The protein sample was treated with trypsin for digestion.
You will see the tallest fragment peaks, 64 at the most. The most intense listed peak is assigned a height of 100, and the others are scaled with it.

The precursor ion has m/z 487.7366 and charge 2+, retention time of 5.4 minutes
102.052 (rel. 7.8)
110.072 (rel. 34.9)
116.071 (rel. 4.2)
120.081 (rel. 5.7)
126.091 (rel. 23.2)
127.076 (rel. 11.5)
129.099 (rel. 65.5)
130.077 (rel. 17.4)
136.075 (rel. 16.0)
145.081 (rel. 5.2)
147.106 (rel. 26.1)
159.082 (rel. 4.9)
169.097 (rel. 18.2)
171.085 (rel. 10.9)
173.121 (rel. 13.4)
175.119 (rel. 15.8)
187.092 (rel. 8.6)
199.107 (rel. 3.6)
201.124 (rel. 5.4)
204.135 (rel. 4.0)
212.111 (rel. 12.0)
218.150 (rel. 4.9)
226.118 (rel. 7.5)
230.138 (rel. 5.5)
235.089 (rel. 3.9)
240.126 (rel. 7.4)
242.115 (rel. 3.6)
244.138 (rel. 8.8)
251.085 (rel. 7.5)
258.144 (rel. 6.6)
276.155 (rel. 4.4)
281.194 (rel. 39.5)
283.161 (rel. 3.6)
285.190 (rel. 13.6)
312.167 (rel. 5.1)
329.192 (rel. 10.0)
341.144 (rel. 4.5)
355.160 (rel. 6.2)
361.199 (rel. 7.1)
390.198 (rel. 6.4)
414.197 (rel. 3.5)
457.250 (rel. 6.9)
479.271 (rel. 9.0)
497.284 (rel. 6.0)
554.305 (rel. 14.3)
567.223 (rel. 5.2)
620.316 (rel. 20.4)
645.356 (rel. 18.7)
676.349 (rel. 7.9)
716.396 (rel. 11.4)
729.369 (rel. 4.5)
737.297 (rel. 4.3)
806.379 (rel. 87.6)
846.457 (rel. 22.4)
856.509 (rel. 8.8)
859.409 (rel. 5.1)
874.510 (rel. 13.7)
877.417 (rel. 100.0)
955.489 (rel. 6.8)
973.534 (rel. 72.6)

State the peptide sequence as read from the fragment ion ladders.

Converting the precursor at m/z 487.7366 (2+) to neutral mass gives 973.459 Da.

y fragments, read from the C-terminus, starting with one water and one proton (19.018):
y1 175.119: +156.101 = R
y3 329.192: +154.073 = a gap that may be G + P (this step gives no order)
y4 457.250: +128.058 = Q
y5 620.316: +163.066 = Y
y? 806.379: +186.063 = a gap that may be W, or A + D, or E + G (this step gives no order)
y? 877.417: +71.038 = A
From the last y ion to the whole peptide (MH+): 97.05 = P

Reading from the N-terminal end, the b series starts at a proton (1.007):
b2 169.097: +168.090 = a gap that may be A + P (this step gives no order)
b3 226.118: +57.021 = G
b4 355.160: +129.042 = E

Sequence with mass gaps: PAGEYQ(154.073 Da)R.

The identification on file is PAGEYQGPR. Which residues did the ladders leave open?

154.073: GP, 154.074 by calculation
Total: 973.462 Da calculated, 973.459 Da from the precursor.

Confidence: confident
Fragment annotation:
136.075 → imm Y
169.097 → b2
175.119 → y1
226.118 → b3
312.167 → y3-NH3
329.192 → y3
355.160 → b4
457.250 → y4
620.316 → y5
806.379 → y7
859.409 → y8-H2O
877.417 → y8